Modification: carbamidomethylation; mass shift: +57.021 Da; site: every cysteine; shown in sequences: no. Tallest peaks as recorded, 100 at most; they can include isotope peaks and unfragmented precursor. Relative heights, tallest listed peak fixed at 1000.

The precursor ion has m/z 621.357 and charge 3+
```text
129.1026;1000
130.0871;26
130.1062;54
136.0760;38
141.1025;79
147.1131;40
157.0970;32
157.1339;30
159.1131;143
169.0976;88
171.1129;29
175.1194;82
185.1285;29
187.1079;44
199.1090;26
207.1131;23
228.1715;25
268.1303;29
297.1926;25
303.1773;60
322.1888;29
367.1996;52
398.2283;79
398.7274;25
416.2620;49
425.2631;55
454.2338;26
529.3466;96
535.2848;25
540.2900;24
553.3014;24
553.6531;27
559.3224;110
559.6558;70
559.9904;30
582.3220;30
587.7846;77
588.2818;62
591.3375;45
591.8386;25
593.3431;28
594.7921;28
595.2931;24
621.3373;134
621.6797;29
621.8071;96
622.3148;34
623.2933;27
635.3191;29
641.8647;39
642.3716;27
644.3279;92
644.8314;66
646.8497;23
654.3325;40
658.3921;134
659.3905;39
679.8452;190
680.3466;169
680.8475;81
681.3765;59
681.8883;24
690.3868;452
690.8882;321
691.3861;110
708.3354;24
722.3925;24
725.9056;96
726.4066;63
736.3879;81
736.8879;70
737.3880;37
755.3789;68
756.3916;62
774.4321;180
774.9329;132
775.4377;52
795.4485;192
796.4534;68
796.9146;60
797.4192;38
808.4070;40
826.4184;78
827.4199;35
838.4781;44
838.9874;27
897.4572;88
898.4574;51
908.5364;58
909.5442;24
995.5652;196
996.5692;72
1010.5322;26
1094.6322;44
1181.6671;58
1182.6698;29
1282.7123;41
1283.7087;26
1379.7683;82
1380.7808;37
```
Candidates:
- SVKPAPTTVSIHDLIAGR	confident, 99%
Modifications: none | Elemental formula: C82H140N24O25 | Theoretical neutral mass: 1861.0421 Da | Matched intensity: 37% | Backbone bonds with an ion: 10 of 17 | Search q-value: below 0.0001 | Stretches of unproven order: S1-V2, T8-D13, A16-G17
Annotated peaks:
175.1194 → y1
303.1773 → y3
416.2620 → y4
529.3466 → y5
1181.6671 → y11
591.3375 → y11²⁺
1282.7123 → y12
641.8647 → y12²⁺
1379.7683 → y13
690.3868 → y13²⁺
725.9056 → y14²⁺
774.4321 → y15²⁺
838.4781 → y16²⁺
559.3224 → y16³⁺
187.1079 → b2
681.3765 → y13-H2O²⁺
169.0976 → b2-H2O
297.1926 → b3-H2O
159.1131 → a2
367.1996 → internal PAPT
559.6558 → y16³⁺ M+1
559.9904 → y16³⁺ M+2
591.8386 → y11²⁺ M+1
642.3716 → y12²⁺ M+1
690.8882 → y13²⁺ M+1
691.3861 → y13²⁺ M+2
726.4066 → y14²⁺ M+1
774.9329 → y15²⁺ M+1
775.4377 → y15²⁺ M+2
838.9874 → y16²⁺ M+1
1182.6698 → y11 M+1
1283.7087 → y12 M+1
1380.7808 → y13 M+1

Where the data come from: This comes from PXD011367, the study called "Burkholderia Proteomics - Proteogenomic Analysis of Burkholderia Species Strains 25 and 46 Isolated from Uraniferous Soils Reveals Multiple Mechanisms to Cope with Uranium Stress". The sample was sourced from Burkholderia sp. H5.7(2011). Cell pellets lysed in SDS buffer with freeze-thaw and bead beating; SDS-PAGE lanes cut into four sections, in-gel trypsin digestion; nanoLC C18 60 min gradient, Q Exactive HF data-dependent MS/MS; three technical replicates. Conditions of this sample: strain: SRS-46; genome: SAMN08567954; material: cells; treatment: uranyl nitrate; dose: 1000 µM uranium; time: 1 day; medium: 4 M medium with 0.04% yeast extract. Protease for the digest: trypsin.